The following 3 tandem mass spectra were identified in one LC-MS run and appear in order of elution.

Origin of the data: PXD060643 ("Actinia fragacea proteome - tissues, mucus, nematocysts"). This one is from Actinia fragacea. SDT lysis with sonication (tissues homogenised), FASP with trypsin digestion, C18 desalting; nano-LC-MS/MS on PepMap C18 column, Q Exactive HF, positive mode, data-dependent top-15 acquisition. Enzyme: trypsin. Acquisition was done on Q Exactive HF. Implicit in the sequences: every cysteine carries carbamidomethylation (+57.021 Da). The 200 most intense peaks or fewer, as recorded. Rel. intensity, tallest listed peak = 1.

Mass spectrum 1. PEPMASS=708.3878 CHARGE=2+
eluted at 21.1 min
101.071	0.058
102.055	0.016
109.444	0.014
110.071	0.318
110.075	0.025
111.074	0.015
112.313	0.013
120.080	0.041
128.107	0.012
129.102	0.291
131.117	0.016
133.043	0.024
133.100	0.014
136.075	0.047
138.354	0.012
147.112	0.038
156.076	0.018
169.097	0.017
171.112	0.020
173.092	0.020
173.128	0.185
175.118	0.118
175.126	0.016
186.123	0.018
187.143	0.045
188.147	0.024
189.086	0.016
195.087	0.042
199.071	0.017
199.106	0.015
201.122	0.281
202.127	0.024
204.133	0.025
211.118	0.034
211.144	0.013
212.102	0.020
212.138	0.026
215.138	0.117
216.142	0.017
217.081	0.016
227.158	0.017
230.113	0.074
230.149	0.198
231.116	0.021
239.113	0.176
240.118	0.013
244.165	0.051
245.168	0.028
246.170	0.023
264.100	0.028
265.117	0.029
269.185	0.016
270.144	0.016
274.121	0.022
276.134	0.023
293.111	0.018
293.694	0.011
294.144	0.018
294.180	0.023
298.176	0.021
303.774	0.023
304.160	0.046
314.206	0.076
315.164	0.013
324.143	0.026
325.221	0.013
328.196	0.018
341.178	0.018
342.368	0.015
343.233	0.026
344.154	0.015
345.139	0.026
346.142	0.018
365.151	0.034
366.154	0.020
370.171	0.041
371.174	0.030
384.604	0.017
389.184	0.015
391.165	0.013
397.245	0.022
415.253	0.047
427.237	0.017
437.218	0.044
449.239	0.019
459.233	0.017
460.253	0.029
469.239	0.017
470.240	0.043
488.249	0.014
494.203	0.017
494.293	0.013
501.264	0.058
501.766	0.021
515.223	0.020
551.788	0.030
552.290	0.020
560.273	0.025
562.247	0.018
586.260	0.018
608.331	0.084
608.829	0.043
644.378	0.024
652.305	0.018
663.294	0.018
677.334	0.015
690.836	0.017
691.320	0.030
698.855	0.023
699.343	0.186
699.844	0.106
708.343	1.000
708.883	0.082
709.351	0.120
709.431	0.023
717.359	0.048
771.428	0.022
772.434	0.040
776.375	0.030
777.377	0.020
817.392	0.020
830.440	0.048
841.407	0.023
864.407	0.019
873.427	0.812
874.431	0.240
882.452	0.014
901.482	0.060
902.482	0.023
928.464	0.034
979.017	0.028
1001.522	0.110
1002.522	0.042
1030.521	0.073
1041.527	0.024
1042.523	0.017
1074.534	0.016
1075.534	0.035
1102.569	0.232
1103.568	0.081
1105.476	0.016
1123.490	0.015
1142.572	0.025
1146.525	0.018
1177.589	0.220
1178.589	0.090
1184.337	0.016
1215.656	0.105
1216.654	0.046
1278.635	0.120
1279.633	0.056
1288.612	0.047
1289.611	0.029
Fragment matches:
* 175.118 = y1 +R
* 304.160 = y2 +E
* 562.247 = y4 +EE
* 663.294 = y5 +T
* 776.375 = y6 +L
* 873.427 = y7 +P
* 437.218 = y7^2+
* 1001.522 = y8 +K
* 501.264 = y8^2+
* 1102.569 = y9 +T
* 551.788 = y9^2+
* 1215.656 = y10 +I
* 608.331 = y10^2+
* 201.122 = b2 +TV
* 314.206 = b3 +I
* 415.253 = b4 +T
* 397.245 = b4-H2O
* 173.128 = a2
* 325.221 = ITK-H2O internal
* 343.233 = ITK internal
* 102.055 = E immonium
* 202.127 = b2 isotope
* 501.766 = y8^2+ isotope
* 552.290 = y9^2+ isotope
* 608.829 = y10^2+ isotope
* 777.377 = y6 isotope
* 874.431 = y7 isotope
* 1002.522 = y8 isotope
* 1103.568 = y9 isotope
* 1216.654 = y10 isotope
Rank 1: TVITKPLTEEER
Probability correct: 0.99
Alternatives: none

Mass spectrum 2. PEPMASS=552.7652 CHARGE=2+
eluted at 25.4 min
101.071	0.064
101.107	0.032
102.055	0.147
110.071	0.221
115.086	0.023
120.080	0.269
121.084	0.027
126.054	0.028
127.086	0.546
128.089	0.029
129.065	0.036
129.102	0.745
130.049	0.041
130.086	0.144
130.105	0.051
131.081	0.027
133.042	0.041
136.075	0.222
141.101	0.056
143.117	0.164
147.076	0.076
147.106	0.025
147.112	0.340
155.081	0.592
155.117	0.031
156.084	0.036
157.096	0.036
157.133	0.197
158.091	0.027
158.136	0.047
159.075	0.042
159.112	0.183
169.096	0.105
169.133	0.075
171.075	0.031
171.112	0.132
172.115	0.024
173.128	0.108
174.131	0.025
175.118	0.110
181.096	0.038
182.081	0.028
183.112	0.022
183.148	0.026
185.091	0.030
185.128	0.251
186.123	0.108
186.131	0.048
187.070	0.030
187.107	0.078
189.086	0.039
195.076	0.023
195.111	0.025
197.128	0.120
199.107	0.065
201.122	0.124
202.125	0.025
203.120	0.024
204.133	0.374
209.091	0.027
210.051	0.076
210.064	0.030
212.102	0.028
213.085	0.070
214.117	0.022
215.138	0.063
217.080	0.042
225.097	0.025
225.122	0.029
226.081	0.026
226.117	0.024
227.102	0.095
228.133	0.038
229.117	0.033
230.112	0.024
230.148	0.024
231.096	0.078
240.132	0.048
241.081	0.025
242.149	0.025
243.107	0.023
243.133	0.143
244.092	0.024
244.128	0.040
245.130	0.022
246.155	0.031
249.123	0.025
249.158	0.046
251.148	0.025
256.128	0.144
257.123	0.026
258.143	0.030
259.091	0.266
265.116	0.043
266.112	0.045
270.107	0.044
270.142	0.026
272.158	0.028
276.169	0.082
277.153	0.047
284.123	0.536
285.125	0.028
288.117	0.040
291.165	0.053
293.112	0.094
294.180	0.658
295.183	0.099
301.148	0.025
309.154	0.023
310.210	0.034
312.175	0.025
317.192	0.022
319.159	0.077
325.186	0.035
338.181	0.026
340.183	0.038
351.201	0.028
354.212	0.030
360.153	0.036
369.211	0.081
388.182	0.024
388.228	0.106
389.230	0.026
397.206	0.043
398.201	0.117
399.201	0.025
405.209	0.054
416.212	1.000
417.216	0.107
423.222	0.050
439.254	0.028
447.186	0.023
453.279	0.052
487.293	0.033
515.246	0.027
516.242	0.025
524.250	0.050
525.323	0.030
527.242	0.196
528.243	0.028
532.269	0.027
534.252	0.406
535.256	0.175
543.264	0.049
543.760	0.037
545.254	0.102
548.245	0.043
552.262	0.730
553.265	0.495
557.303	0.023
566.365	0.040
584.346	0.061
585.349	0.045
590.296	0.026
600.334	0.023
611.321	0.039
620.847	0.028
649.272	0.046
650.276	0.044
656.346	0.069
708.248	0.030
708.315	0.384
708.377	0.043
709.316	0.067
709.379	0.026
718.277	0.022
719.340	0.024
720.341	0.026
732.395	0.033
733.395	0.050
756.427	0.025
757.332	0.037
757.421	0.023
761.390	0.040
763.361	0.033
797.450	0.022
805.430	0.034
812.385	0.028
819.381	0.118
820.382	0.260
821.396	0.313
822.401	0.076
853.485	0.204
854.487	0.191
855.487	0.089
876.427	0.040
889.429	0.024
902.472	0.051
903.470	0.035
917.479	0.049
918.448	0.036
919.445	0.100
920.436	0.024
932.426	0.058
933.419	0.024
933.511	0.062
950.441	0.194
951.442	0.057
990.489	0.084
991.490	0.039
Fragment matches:
* 147.112 = y1 +K
* 204.133 = y2 +G
* 319.159 = y3 +D
* 416.212 = y4 +P
* 545.254 = y5 +E
* 708.315 = y6 +Y
* 821.396 = y7 +L
* 950.441 = y8 +E
* 524.250 = y9^2+ +P
* 155.081 = b2 +GP
* 284.123 = b3 +E
* 397.206 = b4 +L
* 129.102 = y1-H2O
* 130.086 = y1-NH3
* 186.123 = y2-H2O
* 187.107 = y2-NH3
* 301.148 = y3-H2O
* 398.201 = y4-H2O
* 527.242 = y5-H2O
* 932.426 = y8-H2O
* 515.246 = y9-H2O^2+
* 266.112 = b3-H2O
* 127.086 = a2
* 256.128 = a3
* 369.211 = a4
* 185.091 = PD-CO internal
* 199.107 = PE-CO internal
* 209.091 = PE-H2O internal
* 213.085 = PD internal
* 215.138 = EL-CO internal
* 225.122 = EL-H2O internal
* 227.102 = PE internal
* 243.133 = EL internal
* 249.158 = LY-CO internal
* 265.116 = YE-CO internal
* 270.107 = PDG internal
* 277.153 = LY internal
* 293.112 = YE internal
* 340.183 = PEL internal
* 101.107 = K immonium
* 102.055 = E immonium
* 136.075 = Y immonium
* 128.089 = a2 isotope
* 130.105 = y1-H2O isotope
* 156.084 = b2 isotope
* 285.125 = b3 isotope
* 399.201 = y4-H2O isotope
* 417.216 = y4 isotope
* 528.243 = y5-H2O isotope
* 709.316 = y6 isotope
* 822.401 = y7 isotope
* 951.442 = y8 isotope
Rank 1: GPELYEPDGK
Probability correct: 0.99
Alternatives: none
Likely co-fragmented peptide: IAVGIDNESGK, 2+, precursor 551.79. Ions: b2 185.128, y3 291.165, y5 534.252, y6 649.272, y8 819.381, y9 918.448

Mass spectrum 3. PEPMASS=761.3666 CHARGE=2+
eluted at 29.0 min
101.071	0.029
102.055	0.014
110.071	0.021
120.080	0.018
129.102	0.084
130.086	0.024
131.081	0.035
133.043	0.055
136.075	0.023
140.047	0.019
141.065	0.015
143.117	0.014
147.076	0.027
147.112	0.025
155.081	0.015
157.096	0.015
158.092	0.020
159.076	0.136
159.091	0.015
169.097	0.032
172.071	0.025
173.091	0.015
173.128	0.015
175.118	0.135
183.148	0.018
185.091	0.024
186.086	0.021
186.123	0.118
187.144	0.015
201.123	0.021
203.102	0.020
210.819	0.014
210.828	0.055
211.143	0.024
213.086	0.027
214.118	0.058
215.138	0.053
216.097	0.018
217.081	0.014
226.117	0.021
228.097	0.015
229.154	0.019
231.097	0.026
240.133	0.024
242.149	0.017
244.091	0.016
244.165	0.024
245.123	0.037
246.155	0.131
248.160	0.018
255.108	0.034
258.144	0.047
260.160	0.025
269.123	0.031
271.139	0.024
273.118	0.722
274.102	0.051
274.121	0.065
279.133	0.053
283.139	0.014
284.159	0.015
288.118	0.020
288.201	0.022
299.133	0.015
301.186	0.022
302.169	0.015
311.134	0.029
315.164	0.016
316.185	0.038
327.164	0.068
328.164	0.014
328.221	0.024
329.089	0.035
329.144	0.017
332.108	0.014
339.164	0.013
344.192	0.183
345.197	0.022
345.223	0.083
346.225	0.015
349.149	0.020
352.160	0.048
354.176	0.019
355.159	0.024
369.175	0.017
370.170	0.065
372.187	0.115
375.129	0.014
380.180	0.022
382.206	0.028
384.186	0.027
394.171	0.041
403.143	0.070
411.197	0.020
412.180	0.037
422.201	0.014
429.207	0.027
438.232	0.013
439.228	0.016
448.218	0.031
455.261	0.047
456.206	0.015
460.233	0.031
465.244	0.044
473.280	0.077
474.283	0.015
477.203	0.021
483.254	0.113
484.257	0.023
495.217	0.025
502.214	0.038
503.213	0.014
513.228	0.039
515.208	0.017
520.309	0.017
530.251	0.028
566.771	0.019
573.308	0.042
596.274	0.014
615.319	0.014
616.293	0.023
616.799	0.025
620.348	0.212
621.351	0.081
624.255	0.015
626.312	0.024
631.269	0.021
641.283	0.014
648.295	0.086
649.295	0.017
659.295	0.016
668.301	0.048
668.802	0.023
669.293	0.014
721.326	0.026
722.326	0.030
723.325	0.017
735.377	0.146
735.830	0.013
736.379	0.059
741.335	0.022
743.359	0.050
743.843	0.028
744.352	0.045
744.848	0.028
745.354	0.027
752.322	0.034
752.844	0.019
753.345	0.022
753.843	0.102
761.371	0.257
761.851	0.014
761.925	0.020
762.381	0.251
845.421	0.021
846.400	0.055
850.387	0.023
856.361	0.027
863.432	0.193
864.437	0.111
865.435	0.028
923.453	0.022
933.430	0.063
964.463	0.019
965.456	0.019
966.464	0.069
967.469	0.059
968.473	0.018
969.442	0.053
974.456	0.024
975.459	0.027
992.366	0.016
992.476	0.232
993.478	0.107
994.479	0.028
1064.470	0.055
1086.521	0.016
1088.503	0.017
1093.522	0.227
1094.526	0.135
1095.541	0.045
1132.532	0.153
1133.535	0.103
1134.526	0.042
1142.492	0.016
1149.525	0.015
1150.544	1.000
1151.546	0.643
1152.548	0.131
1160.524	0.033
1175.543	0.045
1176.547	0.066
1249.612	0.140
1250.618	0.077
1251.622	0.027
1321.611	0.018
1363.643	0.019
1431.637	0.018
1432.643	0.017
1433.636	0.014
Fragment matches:
* 175.118 = y1 +R
* 246.155 = y2 +A
* 345.223 = y3 +V
* 473.280 = y4 +Q
* 620.348 = y5 +F
* 735.377 = y6 +D
* 863.432 = y7 +Q
* 992.476 = y8 +E
* 1093.522 = y9 +T
* 1150.544 = y10 +G
* 1249.612 = y11 +V
* 1363.643 = y12 +N
* 159.076 = b2 +TG
* 273.118 = b3 +N
* 372.187 = b4 +V
* 429.207 = b5 +G
* 530.251 = b6 +T
* 659.295 = b7 +E
* 158.092 = y1-NH3
* 845.421 = y7-H2O
* 846.400 = y7-NH3
* 974.456 = y8-H2O
* 1132.532 = y10-H2O
* 566.771 = y10-H2O^2+
* 616.799 = y11-NH3^2+
* 141.065 = b2-H2O
* 255.108 = b3-H2O
* 354.176 = b4-H2O
* 355.159 = b4-NH3
* 411.197 = b5-H2O
* 412.180 = b5-NH3
* 513.228 = b6-NH3
* 641.283 = b7-H2O
* 131.081 = a2
* 245.123 = a3
* 344.192 = a4
* 129.102 = VG-CO internal
* 157.096 = VG internal
* 172.071 = GN internal
* 186.123 = NV-CO internal
* 203.102 = TE-CO internal
* 213.086 = TE-H2O internal
* 214.118 = NV internal
* 216.097 = QD-CO internal
* 231.097 = TE internal
* 240.133 = VGT-H2O internal
* 244.091 = QD internal
* 258.144 = VGT internal
* 271.139 = GNV internal
* 288.118 = GTE internal
* 101.071 = Q immonium
* 102.055 = E immonium
* 120.080 = F immonium
* 274.121 = b3 isotope
* 345.197 = a4 isotope
* 346.225 = y3 isotope
* 474.283 = y4 isotope
* 621.351 = y5 isotope
* 736.379 = y6 isotope
* 864.437 = y7 isotope
* 865.435 = y7 2nd isotope
* 975.459 = y8-H2O isotope
* 993.478 = y8 isotope
* 994.479 = y8 2nd isotope
* 1094.526 = y9 isotope
* 1133.535 = y10-H2O isotope
* 1151.546 = y10 isotope
* 1152.548 = y10 2nd isotope
* 1250.618 = y11 isotope
* 1251.622 = y11 2nd isotope
Rank 1: TGNVGTEQDFQVAR
Probability correct: 0.99
Alternatives: none